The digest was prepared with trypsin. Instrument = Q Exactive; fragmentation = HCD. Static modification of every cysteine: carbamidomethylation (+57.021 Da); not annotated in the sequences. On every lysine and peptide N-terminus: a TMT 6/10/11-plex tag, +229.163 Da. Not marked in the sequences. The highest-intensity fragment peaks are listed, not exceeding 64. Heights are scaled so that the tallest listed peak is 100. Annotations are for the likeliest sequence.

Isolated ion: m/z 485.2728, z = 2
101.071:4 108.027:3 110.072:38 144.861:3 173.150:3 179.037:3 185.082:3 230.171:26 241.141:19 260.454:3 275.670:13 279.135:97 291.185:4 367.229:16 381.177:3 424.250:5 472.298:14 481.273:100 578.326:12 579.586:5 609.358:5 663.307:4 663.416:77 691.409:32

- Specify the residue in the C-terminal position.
  Y = tyrosine.

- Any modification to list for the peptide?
  Modifications to report: none.

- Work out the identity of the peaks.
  {"b3": 481.273, "y2": 279.135, "a5": 663.416, "imm(H)": 110.072, "b5": 691.409, "intact tag": 230.171, "b1": 367.229, "b4": 578.326, "b2": 424.250}

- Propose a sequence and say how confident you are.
  HGGPLPY (high, 95%)

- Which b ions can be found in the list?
  b1, b2, b3, b4 and b5.

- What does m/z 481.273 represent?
  That peak, m/z 481.273, is b3: the first 3 residues (HGG), charge 1+.

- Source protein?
  Amine oxidase [copper-containing] 2 (AOC2, O75106), residues 156 to 162; it is shared, with other genes numbering 1.